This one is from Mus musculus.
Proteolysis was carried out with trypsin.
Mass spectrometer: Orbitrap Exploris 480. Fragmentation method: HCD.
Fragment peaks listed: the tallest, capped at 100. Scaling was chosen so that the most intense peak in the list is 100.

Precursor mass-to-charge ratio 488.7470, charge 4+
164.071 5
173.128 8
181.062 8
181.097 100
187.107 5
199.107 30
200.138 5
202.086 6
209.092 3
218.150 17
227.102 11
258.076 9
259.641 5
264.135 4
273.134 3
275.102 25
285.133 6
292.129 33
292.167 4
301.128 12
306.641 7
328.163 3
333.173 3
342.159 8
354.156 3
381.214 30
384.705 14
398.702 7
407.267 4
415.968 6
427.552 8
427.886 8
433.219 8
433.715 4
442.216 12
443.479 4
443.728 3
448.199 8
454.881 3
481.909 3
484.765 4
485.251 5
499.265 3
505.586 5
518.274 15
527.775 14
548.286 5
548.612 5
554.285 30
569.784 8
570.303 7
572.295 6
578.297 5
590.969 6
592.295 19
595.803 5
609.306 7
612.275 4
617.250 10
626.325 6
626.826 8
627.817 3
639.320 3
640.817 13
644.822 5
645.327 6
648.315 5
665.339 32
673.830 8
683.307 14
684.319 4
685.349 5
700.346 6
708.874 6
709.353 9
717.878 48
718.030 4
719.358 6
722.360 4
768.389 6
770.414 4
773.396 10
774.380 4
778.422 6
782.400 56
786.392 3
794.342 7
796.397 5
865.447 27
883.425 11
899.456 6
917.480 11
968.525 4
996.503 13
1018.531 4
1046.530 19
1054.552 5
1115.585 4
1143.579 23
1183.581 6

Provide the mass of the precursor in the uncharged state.
Subtract 1.00728 from the m/z and multiply the result by 4: 1950.959 Da.

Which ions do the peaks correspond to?
y2 218.150; y3 381.214; y4 518.274; y4++ 259.641; y5 665.339; y5++ 333.173; y6 778.422; y7 865.447; y13++ 717.878; y14++ 782.400; y15+++ 554.285; y15++++ 415.968; b2 292.129; b14++ 786.392; y2-H2O 200.138; y5-NH3 648.315; y13-H2O++ 708.874; y14-H2O++ 773.396; b2-NH3 275.102; a2 264.135; int. FHY 448.199; int. SIFH 485.251; int. PEGGRD 612.275

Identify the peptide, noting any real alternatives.
#1 YQPEGGRDAISIFHYAK (confidence 99%)